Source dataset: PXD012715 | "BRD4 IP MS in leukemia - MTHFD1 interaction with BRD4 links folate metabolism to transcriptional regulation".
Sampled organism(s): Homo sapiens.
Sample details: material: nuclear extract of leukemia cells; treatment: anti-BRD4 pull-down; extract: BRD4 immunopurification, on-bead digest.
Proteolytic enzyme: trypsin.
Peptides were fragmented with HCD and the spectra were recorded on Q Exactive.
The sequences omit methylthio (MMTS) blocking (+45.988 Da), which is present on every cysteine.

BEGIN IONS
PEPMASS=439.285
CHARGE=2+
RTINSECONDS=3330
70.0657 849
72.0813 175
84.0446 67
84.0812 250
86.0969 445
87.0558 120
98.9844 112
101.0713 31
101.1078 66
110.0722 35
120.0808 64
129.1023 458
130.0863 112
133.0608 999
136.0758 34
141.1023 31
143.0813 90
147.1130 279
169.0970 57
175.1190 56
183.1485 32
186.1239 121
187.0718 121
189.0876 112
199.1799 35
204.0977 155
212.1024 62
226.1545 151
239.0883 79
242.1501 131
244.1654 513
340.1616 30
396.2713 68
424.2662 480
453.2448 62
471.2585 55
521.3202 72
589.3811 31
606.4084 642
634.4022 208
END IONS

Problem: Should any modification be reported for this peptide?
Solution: None to report.

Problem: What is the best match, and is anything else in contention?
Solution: RGPLPIPK 0.98

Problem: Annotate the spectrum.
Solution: 70.07 -> immonium P; 84.08 -> immonium K-NH3; 86.10 -> immonium L/I; 101.11 -> immonium K; 129.10 -> y1-H2O; 130.09 -> y1-NH3; 147.11 -> y1; 226.15 -> y2-H2O; 244.17 -> y2; 396.27 -> a4; 424.27 -> b4; 521.32 -> b5; 606.41 -> a6; 634.40 -> b6

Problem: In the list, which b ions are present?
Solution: b4, b5 and b6.

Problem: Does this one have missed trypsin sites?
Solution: 1 found, after R1.

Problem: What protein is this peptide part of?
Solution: Proline-serine-threonine phosphatase-interacting protein 2 (PSTPIP2, Q9H939), residues 308 to 315.